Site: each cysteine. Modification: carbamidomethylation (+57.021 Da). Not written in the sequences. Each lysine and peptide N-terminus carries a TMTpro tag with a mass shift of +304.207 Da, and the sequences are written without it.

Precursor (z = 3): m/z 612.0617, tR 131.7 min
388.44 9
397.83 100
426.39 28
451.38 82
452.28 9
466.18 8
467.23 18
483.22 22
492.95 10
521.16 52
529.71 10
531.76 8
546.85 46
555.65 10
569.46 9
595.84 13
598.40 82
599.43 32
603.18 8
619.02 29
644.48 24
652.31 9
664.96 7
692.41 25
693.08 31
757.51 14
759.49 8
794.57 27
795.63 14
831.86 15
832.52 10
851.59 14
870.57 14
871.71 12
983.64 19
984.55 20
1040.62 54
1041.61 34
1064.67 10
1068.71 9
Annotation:
- 451.38: y_1
- 598.40: y_2
- 794.57: y_4
- 397.83: y_4++
- 851.59: y_5
- 426.39: y_5++
- 595.84: y_8++
- 652.31: y_9++
- 644.48: b_3
- 870.57: b_5
- 983.64: b_6
- 1040.62: b_7
- 521.16: b_7++
- 569.46: b_8++
- 619.02: b_9++
- 692.41: b_10++
- 483.22: y_6++ or b_6-H2O++
- 452.28: y_1 iso1
- 599.43: y_2 iso1
- 795.63: y_4 iso1
- 1041.61: b_7 iso1
Top hit: LILPELGPVFK
P(correct): 99%
Formula: C77[13C]14H150N14[15N]4O20
Precursor error: +0.4 ppm
Matched intensity: 72%
Observed mass: 1833.163 Da

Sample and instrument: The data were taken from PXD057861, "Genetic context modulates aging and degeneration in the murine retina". The sample was obtained from Mus musculus. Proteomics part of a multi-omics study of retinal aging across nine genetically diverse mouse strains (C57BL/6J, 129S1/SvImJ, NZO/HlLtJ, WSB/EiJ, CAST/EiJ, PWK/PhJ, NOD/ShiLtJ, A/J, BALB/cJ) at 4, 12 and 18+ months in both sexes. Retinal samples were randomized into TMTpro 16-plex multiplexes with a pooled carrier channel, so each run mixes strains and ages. Sample details: material: retina; mixed conditions: nine mouse strains at 4, 12 and 18 months, both sexes, plus pooled carrier channel. Peptides were produced with trypsin as the protease. Instrument and fragmentation method: Orbitrap Eclipse, CID. MS2 resolution: low (0.5 m/z tolerance).